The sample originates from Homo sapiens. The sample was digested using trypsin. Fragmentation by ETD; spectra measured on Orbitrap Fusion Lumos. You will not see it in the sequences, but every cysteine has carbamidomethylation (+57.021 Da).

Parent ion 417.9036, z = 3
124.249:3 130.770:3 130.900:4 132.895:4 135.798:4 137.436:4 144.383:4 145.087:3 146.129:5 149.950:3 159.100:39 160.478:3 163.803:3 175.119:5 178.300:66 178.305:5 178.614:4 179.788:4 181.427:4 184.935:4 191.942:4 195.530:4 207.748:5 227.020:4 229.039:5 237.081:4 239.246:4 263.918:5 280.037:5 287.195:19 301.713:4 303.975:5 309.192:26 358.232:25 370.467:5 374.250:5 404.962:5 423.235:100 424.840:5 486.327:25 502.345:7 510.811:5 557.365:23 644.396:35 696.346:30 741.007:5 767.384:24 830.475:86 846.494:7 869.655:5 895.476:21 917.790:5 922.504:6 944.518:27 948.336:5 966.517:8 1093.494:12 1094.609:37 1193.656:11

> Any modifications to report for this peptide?
No, none.

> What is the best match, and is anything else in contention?
KYNWSAKAKR, almost certain, 99%

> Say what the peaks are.
146.129 = c1, 159.100 = z1, 175.119 = y1, 287.195 = z2, 309.192 = c2, 358.232 = z3, 374.250 = y3, 423.235 = c3, 486.327 = z4, 502.345 = y4, 557.365 = z5, 644.396 = z6, 696.346 = c5, 767.384 = c6, 830.475 = z7, 846.494 = y7, 895.476 = c7, 944.518 = z8, 966.517 = c8, 1094.609 = c9

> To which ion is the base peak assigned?
The peak at m/z 423.235 is c3: the first 3 residues (KYN), charge 1+.

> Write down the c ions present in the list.
c1, c2, c3, c5, c6, c7, c8 and c9.